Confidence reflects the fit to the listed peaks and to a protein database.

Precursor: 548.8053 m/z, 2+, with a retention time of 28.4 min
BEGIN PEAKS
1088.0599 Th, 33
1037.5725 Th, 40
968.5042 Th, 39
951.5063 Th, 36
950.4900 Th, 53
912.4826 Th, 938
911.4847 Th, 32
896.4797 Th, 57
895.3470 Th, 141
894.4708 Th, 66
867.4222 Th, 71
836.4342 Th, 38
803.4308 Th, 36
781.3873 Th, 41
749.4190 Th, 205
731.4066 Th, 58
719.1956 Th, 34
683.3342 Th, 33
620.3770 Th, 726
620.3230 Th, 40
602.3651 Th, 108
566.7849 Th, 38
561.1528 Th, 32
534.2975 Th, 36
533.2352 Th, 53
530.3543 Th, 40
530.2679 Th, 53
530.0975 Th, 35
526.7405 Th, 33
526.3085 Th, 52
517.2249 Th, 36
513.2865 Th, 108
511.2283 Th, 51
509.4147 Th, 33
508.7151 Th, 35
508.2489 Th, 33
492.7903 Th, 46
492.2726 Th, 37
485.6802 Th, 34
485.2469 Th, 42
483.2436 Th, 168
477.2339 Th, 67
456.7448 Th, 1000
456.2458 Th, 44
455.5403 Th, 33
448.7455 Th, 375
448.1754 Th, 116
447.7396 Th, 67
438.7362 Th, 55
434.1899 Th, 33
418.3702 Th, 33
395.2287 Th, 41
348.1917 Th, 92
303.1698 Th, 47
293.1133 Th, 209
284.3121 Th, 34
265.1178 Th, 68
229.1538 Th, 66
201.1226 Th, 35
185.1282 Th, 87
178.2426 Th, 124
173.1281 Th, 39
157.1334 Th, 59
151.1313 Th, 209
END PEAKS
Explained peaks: y(3) +TFK 395.2287, y(5) +PK 620.3770, y(6) +E 749.4190, y(7) +Y 912.4826, y(7)(2+) 456.7448, y(8)(2+) +I 513.2865, b(2) +AI 185.1282, b(3) +Y 348.1917, b(4) +E 477.2339, b(7) +PKT 803.4308, b(8) +F 950.4900, y(5)-18 602.3651, y(6)-18 731.4066, y(7)-18 894.4708, y(7)-18(2+) 447.7396, a(2) 157.1334, internal-YE-28 265.1178, internal-YE 293.1133, internal-EPKT 456.2458
Possible identities: {"AIYEPKTFK": 0.99}
Elemental formula: C53H81N11O14
Calculated monoisotopic mass: 1095.5964 Da
Error: -0.4 ppm
Matched intensity: 60%
Bonds covered: 7 of 8
Observed mass: 1095.596 Da
Residues whose order the peaks leave open: P5-K6

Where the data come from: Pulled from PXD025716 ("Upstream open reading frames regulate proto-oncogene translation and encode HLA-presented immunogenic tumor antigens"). Taxonomy: Homo sapiens. Experimental condition: material: CD34-enriched hematopoietic progenitor cells from mobilized blood; clinical group: benign (no hematological malignancy); extract: HLA class I peptides (W6/32 immunoaffinity); method: nano-LC-MS/MS, Orbitrap Fusion Lumos, CID, positive. The spectra come from peptides that were not subjected to protease digestion. Fragmentation was done with CID.